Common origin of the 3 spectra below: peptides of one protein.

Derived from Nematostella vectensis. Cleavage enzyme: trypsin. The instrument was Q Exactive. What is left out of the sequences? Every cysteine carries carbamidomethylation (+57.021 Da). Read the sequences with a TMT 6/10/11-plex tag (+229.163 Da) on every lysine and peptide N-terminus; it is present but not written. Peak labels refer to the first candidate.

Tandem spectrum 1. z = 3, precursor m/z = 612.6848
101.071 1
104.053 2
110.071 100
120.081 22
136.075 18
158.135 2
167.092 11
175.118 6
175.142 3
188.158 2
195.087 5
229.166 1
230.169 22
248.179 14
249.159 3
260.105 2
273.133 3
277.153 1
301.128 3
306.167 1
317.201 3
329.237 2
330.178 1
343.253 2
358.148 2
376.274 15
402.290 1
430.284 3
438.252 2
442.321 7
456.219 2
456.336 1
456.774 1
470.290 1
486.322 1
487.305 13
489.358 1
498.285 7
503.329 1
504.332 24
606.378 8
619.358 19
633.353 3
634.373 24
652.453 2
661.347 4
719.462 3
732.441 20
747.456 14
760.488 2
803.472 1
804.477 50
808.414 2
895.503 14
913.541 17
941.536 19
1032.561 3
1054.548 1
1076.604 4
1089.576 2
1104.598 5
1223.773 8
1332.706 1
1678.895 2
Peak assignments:
immonium Q	101.071
immonium H	110.071
immonium F	120.081
immonium Y	136.075
int GH-CO	167.092
int GH	195.087
intact tag	230.169
int YL-CO	249.159
int HY-CO	273.133
int YL	277.153
int HY	301.128
b1	317.201
int GHY	358.148
y1	376.274
a2	402.290
b2	430.284
y2-H2O	486.322
b3	487.305
y2	504.332
a4	606.378
y3	619.358
b4	634.373
a5	719.462
y4	732.441
b5	747.456
b6	804.477
y5	895.503
a7	913.541
b7	941.536
y6	1032.561
a8	1076.604
y7	1089.576
b8	1104.598
b10	1332.706
Rank 1: SIGFIGHYLDQK
P(correct): 99%

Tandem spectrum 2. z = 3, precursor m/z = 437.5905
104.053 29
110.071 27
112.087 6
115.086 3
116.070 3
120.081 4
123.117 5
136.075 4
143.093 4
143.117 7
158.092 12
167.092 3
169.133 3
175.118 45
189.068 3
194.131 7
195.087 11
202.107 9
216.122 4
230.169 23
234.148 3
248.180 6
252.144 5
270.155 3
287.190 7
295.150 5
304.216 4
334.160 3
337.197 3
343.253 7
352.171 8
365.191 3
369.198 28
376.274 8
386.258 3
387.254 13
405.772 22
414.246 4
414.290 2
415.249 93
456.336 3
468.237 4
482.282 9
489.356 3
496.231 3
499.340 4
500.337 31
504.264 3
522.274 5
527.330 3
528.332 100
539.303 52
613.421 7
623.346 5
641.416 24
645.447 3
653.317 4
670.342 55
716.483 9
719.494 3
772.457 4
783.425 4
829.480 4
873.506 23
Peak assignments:
immonium M	104.053
immonium H	110.071
immonium R-NH3	112.087
y1-NH3	158.092
int GH-CO	167.092
y1	175.118
int MG	189.068
int GH	195.087
intact tag	230.169
y5 2+	270.155
b1	287.190
y2-NH3	295.150
y3-NH3	352.171
int GIGH	365.191
y3	369.198
a2	387.254
b2	415.249
y4	482.282
a3	500.337
y5-NH3	522.274
b3	528.332
y5	539.303
a4	613.421
b4	641.416
y6-NH3	653.317
y6	670.342
b5	772.457
y7	783.425
b6	829.480
Rank 1: GQLIMGIGHR
P(correct): 99%

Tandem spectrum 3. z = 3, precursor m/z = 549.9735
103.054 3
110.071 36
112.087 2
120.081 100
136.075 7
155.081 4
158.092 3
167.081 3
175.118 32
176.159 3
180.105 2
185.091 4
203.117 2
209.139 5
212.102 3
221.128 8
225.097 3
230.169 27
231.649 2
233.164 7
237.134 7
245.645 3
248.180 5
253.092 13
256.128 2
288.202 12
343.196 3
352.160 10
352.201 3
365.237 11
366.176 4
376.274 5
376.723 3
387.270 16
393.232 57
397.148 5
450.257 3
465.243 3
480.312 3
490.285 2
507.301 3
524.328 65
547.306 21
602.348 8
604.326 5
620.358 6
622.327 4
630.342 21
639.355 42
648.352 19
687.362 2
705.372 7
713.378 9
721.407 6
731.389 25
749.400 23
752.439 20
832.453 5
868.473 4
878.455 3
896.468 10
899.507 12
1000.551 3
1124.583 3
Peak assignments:
immonium H	110.071
immonium R-NH3	112.087
immonium F	120.081
immonium Y	136.075
int PG	155.081
y1-NH3	158.092
y1	175.118
int HV-CO	209.139
int DH-CO	225.097
intact tag	230.169
int HV	237.134
int DH	253.092
int PGT	256.128
y2	288.202
int DHV	352.160
a1	365.237
int IDH	366.176
y6 2+	376.723
y3	387.270
b1	393.232
y7 2+	450.257
int IDHV	465.243
b2	490.285
y4-NH3	507.301
y4	524.328
b3	547.306
a4	620.358
y5-NH3	622.327
b4-H2O	630.342
y5	639.355
b4	648.352
a5	721.407
b5-H2O	731.389
b5	749.400
y6	752.439
a6	868.473
b6-H2O	878.455
b6	896.468
y7	899.507
y8	1000.551
b8	1124.583
Rank 1: YPGTTFIDHVLR
P(correct): 99%

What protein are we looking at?
ATP-citrate synthase (NEMVEDRAFT_v1g211386, A7SFA3).

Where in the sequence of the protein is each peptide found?
YPGTTFIDHVLR (673-684), GQLIMGIGHR (948-957), SIGFIGHYLDQK (1047-1058).

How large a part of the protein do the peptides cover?
The peptides cover 34 of the 1089 residues, i.e. 3%.